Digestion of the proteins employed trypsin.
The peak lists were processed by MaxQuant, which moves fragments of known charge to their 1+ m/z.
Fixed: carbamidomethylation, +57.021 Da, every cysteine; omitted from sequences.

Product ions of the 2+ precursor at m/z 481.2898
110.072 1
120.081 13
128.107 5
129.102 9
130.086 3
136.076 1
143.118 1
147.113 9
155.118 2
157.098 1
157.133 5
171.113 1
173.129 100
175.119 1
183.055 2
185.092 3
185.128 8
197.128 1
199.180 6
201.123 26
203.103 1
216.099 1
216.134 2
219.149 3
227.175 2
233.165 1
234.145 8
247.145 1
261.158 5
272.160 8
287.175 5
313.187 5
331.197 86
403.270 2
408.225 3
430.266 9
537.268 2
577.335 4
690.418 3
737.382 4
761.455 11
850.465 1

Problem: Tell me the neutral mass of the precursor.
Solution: The value is 960.565 Da, the product of (m/z − 1.00728) and 2.

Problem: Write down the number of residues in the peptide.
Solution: It contains 9 residues.

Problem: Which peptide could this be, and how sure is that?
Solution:
1. TVALFVPSK (high, 99%)

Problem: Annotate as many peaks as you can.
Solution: F immonium (120.081), y1-H2O (129.102), y1-NH3 (130.086), internal-VA-CO (143.118), y1 (147.113), internal-PS-CO (157.098), internal-AL-CO (157.133), internal-VA (171.113), a2 (173.129), internal-PS (185.092), internal-AL (185.128), internal-VP (197.128), b2 (201.123), y2-H2O (216.134), internal-FV-CO (219.149), internal-LF-CO (233.165), y2 (234.145), internal-FV (247.145), internal-LF (261.158), b3 (272.160), y3-H2O (313.187), y3 (331.197), y4 (430.266), y5 (577.335), y6 (690.418), y7 (761.455)